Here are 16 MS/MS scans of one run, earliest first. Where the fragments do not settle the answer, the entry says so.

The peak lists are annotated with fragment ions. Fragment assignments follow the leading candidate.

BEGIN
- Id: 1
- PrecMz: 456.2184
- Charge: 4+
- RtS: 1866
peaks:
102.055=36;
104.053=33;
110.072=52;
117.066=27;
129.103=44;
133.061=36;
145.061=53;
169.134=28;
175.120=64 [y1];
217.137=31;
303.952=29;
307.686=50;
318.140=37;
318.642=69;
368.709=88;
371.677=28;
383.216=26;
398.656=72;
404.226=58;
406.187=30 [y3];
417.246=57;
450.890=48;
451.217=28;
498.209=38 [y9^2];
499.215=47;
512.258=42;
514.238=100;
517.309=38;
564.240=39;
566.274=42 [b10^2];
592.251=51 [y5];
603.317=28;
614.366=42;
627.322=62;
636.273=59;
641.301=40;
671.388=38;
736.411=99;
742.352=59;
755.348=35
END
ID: KYRPPQGC(cam)SGVADC(cam)AR
Confidence: 90%
Other candidates: -
Precursor error: +1.9 ppm
Share of listed intensity explained: 12%
Backbone bonds with an ion: 5 of 15
Residues whose order the peaks leave open: K1-G7, C8-G10, A12-D13, C14-A15

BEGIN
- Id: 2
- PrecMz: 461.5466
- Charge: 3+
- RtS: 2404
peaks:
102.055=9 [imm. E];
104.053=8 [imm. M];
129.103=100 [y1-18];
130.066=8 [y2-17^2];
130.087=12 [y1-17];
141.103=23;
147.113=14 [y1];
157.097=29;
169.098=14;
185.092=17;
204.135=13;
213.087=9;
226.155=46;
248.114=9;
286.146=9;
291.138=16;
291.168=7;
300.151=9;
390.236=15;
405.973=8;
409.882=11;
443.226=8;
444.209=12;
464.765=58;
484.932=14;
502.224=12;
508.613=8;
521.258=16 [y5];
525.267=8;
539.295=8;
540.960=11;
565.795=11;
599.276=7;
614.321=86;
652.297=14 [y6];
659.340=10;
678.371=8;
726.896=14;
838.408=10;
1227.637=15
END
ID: AKESWEMSSAEK
Confidence: 90%
Other candidates: -
Precursor error: -0.3 ppm
Share of listed intensity explained: 25%
Backbone bonds with an ion: 3 of 11
Residues whose order the peaks leave open: A1-E6, S8-E11
Another precursor seems to contribute: SPDGNKSPAPKPSDLRPGDVSGK, 5+, precursor 462.04. Ions: 185.092 (b2); 204.135 (y2); 291.168 (y3); 390.236 (y4); 599.276 (b6); 659.340 (y7); 1227.637 (y12)

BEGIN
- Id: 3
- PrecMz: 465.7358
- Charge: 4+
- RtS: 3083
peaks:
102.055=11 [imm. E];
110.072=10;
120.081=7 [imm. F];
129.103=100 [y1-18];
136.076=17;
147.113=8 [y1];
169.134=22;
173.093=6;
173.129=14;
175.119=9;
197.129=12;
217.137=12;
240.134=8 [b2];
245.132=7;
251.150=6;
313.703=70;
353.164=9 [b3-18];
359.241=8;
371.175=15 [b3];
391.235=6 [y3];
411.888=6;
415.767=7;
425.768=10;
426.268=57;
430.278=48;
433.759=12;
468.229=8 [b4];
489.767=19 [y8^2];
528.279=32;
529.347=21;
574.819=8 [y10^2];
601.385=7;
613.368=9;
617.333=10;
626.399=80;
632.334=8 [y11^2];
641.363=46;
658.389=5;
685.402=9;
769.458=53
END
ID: (pyro)-QKMPEDGLSEDKKPFK
Confidence: 90%
Other candidates: -
Precursor error: +0.3 ppm
Share of listed intensity explained: 26%
Backbone bonds with an ion: 8 of 15
Residues whose order the peaks leave open: Q1-K2, G7-L8, S9-K13, P14-F15
Another precursor seems to contribute: LREELKPVALAR, 3+, precursor 465.62. Ions: 175.119 (y1); 359.241 (y3); 430.278 (y4); 528.279 (b4); 529.347 (y5); 626.399 (y6); 641.363 (b5); 769.458 (b6)

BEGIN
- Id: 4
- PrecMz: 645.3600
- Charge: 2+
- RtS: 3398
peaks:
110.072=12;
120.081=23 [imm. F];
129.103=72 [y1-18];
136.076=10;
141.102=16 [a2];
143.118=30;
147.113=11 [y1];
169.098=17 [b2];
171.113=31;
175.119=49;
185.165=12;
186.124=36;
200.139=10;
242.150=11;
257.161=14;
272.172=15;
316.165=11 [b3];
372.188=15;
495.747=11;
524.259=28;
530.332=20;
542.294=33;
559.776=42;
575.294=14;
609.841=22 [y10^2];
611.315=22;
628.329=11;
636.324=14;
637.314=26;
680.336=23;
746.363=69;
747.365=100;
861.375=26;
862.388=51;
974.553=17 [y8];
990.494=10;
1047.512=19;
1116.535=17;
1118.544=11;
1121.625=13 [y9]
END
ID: APFLETDQLKK
Confidence: 90%
Other candidates: -
Precursor error: +2.1 ppm
Share of listed intensity explained: 20%
Backbone bonds with an ion: 4 of 10
Residues whose order the peaks leave open: L4-K10

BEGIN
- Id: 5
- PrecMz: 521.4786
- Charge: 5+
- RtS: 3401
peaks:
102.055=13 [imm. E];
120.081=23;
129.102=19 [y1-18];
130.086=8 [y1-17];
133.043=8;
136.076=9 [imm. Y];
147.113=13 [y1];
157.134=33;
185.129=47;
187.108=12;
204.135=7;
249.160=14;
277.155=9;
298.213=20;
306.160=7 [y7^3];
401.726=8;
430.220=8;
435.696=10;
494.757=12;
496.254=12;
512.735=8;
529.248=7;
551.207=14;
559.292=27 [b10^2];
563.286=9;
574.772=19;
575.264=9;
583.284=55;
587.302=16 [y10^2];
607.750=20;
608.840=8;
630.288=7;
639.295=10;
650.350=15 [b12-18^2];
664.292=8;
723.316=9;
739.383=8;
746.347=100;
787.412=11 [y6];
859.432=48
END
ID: VVRVPGHEDQVTISGLEPDHKYK
Confidence: 60%
Other candidates: -
Another precursor seems to contribute: ALIYSASYR, 2+, precursor 522.28. Ions: 185.129 (b2); 298.213 (b3); 496.254 (y4); 583.284 (y5); 746.347 (y6); 859.432 (y7)

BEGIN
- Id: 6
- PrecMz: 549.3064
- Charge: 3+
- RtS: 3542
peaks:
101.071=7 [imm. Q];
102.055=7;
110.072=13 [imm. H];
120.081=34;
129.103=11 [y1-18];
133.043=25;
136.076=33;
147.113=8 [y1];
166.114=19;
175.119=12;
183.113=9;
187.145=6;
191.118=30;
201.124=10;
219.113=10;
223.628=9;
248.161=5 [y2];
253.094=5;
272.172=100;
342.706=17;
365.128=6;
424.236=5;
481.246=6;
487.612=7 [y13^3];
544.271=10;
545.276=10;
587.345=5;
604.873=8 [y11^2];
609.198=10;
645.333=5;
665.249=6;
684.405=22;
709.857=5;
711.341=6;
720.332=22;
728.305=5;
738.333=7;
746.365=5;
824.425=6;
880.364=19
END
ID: GQHDPDRPIGVLLTK
Confidence: 60%
Other candidates: -

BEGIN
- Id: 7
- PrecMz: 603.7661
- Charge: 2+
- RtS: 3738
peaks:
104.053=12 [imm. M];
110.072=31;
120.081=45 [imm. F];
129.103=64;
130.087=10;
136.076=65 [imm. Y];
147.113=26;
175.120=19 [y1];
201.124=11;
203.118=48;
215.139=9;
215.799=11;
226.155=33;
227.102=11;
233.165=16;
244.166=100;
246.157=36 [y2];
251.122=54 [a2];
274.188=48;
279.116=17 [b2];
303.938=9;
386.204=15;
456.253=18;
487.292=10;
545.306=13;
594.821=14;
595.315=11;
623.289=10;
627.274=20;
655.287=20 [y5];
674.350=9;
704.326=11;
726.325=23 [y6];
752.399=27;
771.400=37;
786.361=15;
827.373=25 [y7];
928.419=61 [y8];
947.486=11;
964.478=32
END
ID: FMTTAMYDAR
Confidence: 99%
Other candidates: -
Precursor error: -2.7 ppm
Share of listed intensity explained: 36%
Backbone bonds with an ion: 6 of 9
Residues whose order the peaks leave open: F1-M2, M6-D8

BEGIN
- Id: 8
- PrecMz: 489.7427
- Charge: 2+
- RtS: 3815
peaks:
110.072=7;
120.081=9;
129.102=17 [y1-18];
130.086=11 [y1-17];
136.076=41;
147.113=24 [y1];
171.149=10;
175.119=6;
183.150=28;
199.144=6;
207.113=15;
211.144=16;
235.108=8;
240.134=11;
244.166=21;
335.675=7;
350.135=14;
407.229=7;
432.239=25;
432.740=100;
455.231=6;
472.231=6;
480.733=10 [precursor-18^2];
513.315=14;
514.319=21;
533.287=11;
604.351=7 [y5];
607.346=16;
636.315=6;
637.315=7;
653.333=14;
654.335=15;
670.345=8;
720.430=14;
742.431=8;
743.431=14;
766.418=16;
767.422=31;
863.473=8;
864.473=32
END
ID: QDMAC(cam)LLK
Confidence: 90%
Other candidates: -
Precursor error: +3.5 ppm
Share of listed intensity explained: 10%
Backbone bonds with an ion: 2 of 7
Residues whose order the peaks leave open: Q1-M3, A4-L7

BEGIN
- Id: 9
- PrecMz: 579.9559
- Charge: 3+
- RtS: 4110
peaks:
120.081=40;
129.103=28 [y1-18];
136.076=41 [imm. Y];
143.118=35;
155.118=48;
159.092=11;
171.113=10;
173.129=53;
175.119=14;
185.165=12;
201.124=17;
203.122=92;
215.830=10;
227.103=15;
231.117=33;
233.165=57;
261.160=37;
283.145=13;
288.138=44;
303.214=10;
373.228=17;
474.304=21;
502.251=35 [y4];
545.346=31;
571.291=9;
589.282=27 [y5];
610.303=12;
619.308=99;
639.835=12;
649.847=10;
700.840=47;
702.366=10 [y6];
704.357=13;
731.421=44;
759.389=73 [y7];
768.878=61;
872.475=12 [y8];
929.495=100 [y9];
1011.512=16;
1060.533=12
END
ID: YNERVM(ox)GLGLSPEEK
Confidence: 90%
Other candidates: -
Precursor error: +3.2 ppm
Share of listed intensity explained: 25%
Backbone bonds with an ion: 6 of 14
Residues whose order the peaks leave open: Y1-M6, P12-K15

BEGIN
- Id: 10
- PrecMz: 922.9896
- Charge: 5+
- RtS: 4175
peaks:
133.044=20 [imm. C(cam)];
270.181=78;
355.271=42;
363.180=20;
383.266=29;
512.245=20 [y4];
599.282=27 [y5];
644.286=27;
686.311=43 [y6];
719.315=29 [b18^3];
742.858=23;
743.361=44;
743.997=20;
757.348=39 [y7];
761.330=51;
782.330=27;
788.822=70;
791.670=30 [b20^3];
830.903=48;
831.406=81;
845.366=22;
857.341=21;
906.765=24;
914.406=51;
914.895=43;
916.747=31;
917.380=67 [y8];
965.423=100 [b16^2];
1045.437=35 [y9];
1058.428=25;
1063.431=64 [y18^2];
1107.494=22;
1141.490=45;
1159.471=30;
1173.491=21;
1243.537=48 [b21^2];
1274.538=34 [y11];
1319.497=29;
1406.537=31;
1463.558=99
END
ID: TC(cam)SHC(cam)RPHHFHLSASNPEGC(cam)LPC(cam)FC(cam)MGVTQQC(cam)ASSSYSR
Confidence: 90%
Other candidates: -
Precursor error: +1.0 ppm
Share of listed intensity explained: 35%
Backbone bonds with an ion: 11 of 38
Residues whose order the peaks leave open: T1-N16, P17-E18, G19-C20, P22-V28, T29-Q30, S36-R39
Another precursor seems to contribute: VGLIGSC(cam)TNSSYEDMGR, 2+, precursor 923.41. Ions: 270.181 (b3); 363.180 (y3); 383.266 (b4); 857.341 (y7); 1058.428 (y9); 1159.471 (y10); 1319.497 (y11); 1406.537 (y12); 1463.558 (y13)

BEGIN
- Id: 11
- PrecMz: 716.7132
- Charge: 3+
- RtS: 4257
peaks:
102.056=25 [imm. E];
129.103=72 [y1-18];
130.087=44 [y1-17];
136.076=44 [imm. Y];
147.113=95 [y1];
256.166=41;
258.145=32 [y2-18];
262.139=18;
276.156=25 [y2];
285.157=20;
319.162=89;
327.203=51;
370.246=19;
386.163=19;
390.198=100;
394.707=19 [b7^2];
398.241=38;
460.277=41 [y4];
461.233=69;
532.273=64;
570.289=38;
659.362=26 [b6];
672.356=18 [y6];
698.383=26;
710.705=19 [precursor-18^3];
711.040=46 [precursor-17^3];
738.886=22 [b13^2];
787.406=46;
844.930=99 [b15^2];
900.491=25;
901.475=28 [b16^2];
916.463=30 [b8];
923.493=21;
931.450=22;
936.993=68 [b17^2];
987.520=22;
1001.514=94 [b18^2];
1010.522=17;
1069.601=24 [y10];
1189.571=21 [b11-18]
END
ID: RGFLANEQYGALRPDLAEK
Confidence: 99%
Other candidates: -
Precursor error: +2.5 ppm
Share of listed intensity explained: 54%
Backbone bonds with an ion: 9 of 18
Residues whose order the peaks leave open: R1-N6, G10-R13, P14-D15

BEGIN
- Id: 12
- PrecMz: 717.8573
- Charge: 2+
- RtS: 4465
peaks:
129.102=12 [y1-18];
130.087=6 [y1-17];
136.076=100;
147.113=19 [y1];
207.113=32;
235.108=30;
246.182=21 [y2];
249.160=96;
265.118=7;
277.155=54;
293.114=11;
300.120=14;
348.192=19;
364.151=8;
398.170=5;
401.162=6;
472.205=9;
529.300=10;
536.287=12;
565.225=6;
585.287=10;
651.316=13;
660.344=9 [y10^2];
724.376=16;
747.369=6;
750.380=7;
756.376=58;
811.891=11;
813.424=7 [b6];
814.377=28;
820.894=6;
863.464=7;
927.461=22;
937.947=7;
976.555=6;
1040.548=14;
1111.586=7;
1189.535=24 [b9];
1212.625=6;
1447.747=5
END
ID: DRLELWC(cam)TDVK
Confidence: 90%
Other candidates: -
Precursor error: +1.9 ppm
Share of listed intensity explained: 13%
Backbone bonds with an ion: 4 of 10
Residues whose order the peaks leave open: R2-W6, C7-D9
Another precursor seems to contribute: LYAYEPSDTALLYDNM(ox)KK, 3+, precursor 717.68. Ions: 277.155 (b2); 348.192 (b3); 536.287 (y4); 651.316 (y5); 814.377 (y6); 927.461 (y7); 1040.548 (y8); 1111.586 (y9); 1212.625 (y10)

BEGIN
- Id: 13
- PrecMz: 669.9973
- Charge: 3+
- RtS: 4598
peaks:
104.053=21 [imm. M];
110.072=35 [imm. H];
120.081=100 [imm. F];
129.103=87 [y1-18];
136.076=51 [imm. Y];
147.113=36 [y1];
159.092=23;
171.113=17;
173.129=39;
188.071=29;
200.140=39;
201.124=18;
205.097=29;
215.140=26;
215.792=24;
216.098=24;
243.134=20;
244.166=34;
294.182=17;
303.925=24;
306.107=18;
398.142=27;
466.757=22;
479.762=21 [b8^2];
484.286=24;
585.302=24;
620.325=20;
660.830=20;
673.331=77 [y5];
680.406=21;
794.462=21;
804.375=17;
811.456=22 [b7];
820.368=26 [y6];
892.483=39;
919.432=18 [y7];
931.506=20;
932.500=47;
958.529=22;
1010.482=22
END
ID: GKHFELVFMVM(ox)PEHYK
Confidence: 70%
Other candidates: GKHFELVFM(ox)VMPEHYK, 20%
The site of the modification is ambiguous.

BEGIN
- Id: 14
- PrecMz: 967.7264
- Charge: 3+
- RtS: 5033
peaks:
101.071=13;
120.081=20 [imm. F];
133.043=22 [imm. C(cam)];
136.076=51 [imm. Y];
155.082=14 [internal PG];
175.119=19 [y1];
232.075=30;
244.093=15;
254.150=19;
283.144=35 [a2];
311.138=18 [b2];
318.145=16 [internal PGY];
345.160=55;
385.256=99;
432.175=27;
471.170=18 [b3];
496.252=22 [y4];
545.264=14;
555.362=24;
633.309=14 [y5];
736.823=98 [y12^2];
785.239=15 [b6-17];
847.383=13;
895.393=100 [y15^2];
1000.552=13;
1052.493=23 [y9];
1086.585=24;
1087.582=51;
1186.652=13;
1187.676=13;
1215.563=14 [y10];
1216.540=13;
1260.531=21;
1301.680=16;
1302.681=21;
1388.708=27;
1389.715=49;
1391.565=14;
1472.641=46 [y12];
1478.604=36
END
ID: YFC(cam)C(cam)GNYFPGYPC(cam)YGTNFHGTYR
Confidence: 90%
Other candidates: -
Precursor error: +0.1 ppm
Share of listed intensity explained: 47%
Backbone bonds with an ion: 9 of 22
Residues whose order the peaks leave open: Y1-F2, C4-F8, P9-Y11, P12-C13, G15-F18, G20-Y22
Another precursor seems to contribute: STQDLSDVSTDEVGIPLR, 2+, precursor 966.48. Ions: 385.256 (y3); 432.175 (b4); 555.362 (y5); 1086.585 (y10)

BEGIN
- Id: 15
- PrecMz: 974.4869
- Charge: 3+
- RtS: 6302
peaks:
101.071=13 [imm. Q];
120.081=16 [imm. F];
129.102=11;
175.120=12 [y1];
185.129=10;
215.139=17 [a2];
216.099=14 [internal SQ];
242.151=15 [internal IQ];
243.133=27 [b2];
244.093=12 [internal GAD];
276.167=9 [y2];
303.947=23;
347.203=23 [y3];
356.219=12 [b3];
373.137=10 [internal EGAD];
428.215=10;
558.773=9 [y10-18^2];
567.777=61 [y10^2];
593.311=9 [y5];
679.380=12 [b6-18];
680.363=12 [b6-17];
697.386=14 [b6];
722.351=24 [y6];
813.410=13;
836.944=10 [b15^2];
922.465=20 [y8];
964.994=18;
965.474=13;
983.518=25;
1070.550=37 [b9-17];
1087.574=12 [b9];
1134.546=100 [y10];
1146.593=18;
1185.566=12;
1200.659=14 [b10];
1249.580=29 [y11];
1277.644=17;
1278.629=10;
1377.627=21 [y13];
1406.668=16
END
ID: ELIQNVKDFLSQEGADPDSIEM(ox)VATR
Confidence: 90%
Other candidates: -
Precursor error: +9.0 ppm
Share of listed intensity explained: 74%
Backbone bonds with an ion: 14 of 25
Residues whose order the peaks leave open: E1-L2, Q4-V6, K7-F9, S11-E13, G14-A15, P17-D18, S19-I20, M22-V23
Another precursor seems to contribute: IAQDLEMYGINYFEIK, 2+, precursor 973.98. Ions: 185.129 (b2); 428.215 (b4); 813.410 (y6); 983.518 (y8); 1406.668 (y11)

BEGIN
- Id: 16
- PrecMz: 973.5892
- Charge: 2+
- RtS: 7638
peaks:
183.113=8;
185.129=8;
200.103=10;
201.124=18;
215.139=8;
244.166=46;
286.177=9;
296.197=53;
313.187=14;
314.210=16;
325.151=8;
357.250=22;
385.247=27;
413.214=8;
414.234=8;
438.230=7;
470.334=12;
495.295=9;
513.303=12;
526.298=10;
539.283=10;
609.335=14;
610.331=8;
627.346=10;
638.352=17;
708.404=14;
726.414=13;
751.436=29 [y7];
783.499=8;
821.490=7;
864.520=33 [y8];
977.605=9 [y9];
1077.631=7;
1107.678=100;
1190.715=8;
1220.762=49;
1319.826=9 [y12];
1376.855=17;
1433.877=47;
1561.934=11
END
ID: GIEDVIIKTLISAHPVIK
Confidence: 60%
Other candidates: -

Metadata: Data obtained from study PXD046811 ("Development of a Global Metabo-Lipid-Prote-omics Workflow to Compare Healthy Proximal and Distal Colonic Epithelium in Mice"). The origin of the sample is Mus musculus. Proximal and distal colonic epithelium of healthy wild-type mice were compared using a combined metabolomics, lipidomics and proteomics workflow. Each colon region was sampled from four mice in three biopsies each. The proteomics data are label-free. Digestion: trypsin. MS/MS on Q Exactive HF-X, fragmentation by HCD.